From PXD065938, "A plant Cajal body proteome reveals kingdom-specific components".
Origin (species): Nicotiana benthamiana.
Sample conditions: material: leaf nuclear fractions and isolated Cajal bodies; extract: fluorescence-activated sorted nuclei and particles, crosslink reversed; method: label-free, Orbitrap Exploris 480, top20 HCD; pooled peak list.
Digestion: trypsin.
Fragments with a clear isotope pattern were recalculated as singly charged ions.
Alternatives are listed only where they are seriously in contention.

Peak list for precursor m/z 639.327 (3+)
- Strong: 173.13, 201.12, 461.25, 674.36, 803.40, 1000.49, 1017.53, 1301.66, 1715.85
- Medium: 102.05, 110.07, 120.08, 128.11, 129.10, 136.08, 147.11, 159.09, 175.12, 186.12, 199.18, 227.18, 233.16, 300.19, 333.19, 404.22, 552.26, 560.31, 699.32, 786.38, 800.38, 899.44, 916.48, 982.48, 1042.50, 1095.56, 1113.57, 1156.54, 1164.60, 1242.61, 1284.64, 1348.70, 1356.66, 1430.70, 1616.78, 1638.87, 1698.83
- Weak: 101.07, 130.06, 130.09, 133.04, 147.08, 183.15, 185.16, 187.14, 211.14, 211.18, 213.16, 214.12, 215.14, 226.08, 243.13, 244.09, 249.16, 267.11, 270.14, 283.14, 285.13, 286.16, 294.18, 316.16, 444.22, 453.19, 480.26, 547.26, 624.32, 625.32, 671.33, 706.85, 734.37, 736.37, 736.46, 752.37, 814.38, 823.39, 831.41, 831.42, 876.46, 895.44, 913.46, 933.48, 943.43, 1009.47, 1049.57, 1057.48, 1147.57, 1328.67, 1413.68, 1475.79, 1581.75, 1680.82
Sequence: SIVWEHFTIENVGAGTR [99%]
Modified residues: none | Chemical formula: C86H130N24O26 | Share of listed intensity explained: 77% | Cleavages seen: 14 of 16 | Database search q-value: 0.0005 | Precursor neutral mass: 1914.959 Da | Order not shown by the fragments: S1-I2, G15-T16
Assigned peaks:
- y1 +R, 175.12
- y3 +GT, 333.19
- y4 +A, 404.22
- y5 +G, 461.25
- y6 +V, 560.31
- y7 +N, 674.36
- y8 +E, 803.40
- y9 +I, 916.48
- y10 +T, 1017.53
- y11 +F, 1164.60
- y12 +H, 1301.66
- y13 +E, 1430.70
- y14 +W, 1616.78
- y15 +V, 1715.85
- b2 +SI, 201.12
- b3 +V, 300.19
- b6 +WEH, 752.37
- b7 +F, 899.44
- b8 +T, 1000.49
- b9 +I, 1113.57
- b10 +E, 1242.61
- b11 +N, 1356.66
- y3-NH3, 316.16
- y5-NH3, 444.22
- y8-NH3, 786.38
- y11-NH3, 1147.57
- y12-NH3, 1284.64
- y13-NH3, 1413.68
- y13-H2O^2+, 706.85
- y14-NH3^2+, 800.38
- y15-NH3, 1698.83
- b6-H2O, 734.37
- b8-H2O, 982.48
- b9-H2O, 1095.56
- a2, 173.13
- a11, 1328.67
- int. IV-CO, 185.16
- int. NV-CO, 186.12
- int. TI-CO, 187.14
- int. IV, 213.16
- int. NV, 214.12
- int. TI, 215.14
- int. EN-H2O, 226.08
- int. IE, 243.13
- int. EN, 244.09
- int. EH, 267.11
- int. HF, 285.13
- int. VW, 286.16
- int. WEH, 453.19
- int. VWEH, 552.26
- imm. E, 102.05
- imm. H, 110.07
- imm. F, 120.08
- imm. W, 159.09